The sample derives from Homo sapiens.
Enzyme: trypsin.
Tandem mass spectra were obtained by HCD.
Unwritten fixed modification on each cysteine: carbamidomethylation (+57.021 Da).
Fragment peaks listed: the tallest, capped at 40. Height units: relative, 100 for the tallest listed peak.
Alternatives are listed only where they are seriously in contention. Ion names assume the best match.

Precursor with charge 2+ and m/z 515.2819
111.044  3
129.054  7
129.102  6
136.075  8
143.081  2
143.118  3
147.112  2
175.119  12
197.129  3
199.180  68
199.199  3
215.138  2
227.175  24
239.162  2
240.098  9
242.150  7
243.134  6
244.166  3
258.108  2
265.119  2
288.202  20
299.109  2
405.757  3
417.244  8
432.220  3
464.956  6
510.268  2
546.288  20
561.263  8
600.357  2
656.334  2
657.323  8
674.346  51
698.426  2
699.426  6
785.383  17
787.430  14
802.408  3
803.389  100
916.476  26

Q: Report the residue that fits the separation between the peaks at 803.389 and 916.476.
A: Observed 113.087, residue mass 113.084, matched to leucine or isoleucine (L/I).

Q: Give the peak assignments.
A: y_1 = 175.12; a_2 = 199.18; int. LE-CO = 215.14; b_2 = 227.18; int. EQ-H2O = 240.10; int. LE = 243.13; int. EQ = 258.11; y_2 = 288.20; y_3 = 417.24; y_4 = 546.29; y_5-H2O = 656.33; y_5-NH3 = 657.32; y_5 = 674.35; y_6-H2O = 785.38; y_6 = 803.39; y_7 = 916.48

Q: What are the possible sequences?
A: LLEQQ(+0.98)ELR, probability 0.98

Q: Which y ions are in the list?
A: y1, y2, y3, y4, y5, y6 and y7.